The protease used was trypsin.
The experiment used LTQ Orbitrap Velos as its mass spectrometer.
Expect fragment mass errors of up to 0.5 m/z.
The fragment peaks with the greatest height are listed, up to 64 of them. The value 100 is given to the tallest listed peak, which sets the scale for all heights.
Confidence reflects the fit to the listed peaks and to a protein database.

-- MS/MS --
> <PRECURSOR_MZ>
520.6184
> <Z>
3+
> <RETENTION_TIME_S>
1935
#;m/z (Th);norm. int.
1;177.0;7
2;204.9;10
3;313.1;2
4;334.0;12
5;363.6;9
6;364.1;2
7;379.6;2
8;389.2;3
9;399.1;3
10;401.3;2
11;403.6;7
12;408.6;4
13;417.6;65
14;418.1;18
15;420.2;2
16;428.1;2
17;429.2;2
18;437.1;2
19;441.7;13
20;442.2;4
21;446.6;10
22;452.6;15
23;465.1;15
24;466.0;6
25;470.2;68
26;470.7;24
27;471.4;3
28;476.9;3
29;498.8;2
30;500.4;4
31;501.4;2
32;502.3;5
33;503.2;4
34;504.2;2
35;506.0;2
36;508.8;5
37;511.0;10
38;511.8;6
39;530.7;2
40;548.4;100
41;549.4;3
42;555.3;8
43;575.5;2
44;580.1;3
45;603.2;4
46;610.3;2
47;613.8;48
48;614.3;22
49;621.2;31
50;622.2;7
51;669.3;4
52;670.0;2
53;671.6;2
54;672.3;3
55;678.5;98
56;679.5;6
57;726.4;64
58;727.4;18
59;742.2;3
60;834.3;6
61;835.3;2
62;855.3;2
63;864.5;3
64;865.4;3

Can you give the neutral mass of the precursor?
It comes to 1558.833 Da, via (m/z − 1.00728) × 3.

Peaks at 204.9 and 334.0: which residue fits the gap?
The residue matching the gap of 129.1 is glutamate (E), residue mass 129.0.

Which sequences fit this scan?
GFEMGVGRPEVIIR, near certain, 99%

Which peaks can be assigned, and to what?
a2 at 177.0, b2 at 204.9, b3 at 334.0, y6++ at 363.6, b8++ at 417.6, y7++ at 441.7, y12+++ at 452.6, b4 at 465.1, b4 iso1 at 466.0, y8++ at 470.2, y4 at 500.4, y10++ at 548.4, b6-H2O at 603.2, y11++ at 613.8, b6 at 621.2, b6 iso1 at 622.2, y12++ at 678.5, y6 at 726.4, y6 iso1 at 727.4, b8 at 834.3, b8 iso1 at 835.3, y7-H2O at 864.5

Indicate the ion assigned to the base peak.
m/z 548.4 is y10++: the last 10 residues (GVGRPEVIIR), charge 2+.

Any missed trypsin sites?
Zero.

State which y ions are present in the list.
y4, y6, y7, y8, y10, y11 and y12.

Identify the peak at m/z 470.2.
m/z 470.2 represents y8++, namely the last 8 residues (GRPEVIIR), charge 2+.